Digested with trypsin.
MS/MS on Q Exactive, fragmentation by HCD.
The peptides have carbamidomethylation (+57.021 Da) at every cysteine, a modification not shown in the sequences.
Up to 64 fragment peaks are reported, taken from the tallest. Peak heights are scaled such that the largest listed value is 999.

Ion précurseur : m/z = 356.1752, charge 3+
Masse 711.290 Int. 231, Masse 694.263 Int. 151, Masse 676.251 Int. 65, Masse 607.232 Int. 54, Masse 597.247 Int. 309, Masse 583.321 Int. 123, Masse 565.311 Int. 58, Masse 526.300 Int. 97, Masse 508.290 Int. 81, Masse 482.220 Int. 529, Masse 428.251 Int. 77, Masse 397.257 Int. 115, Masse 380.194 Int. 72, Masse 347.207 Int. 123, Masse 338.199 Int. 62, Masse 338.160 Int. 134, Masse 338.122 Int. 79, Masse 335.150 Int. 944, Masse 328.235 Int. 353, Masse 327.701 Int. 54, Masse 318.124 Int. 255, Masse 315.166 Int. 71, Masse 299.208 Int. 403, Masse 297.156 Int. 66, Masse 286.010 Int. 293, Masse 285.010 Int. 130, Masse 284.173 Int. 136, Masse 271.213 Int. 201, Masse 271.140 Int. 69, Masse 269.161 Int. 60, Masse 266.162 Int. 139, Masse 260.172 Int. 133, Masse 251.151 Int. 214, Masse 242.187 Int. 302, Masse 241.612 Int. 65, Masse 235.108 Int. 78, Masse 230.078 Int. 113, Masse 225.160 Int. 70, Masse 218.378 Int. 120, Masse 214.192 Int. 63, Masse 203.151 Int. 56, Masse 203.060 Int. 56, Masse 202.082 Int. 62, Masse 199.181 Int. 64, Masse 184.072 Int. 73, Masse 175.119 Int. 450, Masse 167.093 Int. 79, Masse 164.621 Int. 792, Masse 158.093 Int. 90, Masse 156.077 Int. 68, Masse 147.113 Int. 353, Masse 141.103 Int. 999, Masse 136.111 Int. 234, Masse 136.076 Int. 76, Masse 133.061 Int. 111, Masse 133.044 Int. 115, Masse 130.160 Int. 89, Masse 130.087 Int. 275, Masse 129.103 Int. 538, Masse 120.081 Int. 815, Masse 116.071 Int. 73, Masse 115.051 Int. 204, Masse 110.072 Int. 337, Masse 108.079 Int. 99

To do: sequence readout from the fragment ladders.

Given a precursor m/z of 356.1752 and a charge of 3+, the neutral mass equals 1065.504 Da.

Take water plus a proton (19.018) as the start and read the y series from the C-terminus:
y1 175.119: +156.101 = R
y2 335.150: +160.031 = C(+57.02)
y3 482.220: +147.070 = F
y4 597.247: +115.027 = D
y5 711.290: +114.043 = N
Whole peptide (MH+) minus the last y ion: 355.22 = a gap, not read here

These singly charged ions give only part of the sequence: <gap 355.22>NDFCR.

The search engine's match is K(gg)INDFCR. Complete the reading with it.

355.22: K(gg)I, 355.222 by calculation
The whole peptide comes to 1065.503 Da, against 1065.504 measured.

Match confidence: very high, 99%
Peak assignments: 175.119 -> y1 +R, 335.150 -> y2 +C, 482.220 -> y3 +F, 241.612 -> y3²⁺, 597.247 -> y4 +D, 711.290 -> y5 +N, 158.093 -> y1-NH3, 318.124 -> y2-NH3, 694.263 -> y5-NH3, 328.235 -> a2, 120.081 -> imm(F), 133.044 -> imm(C(cam))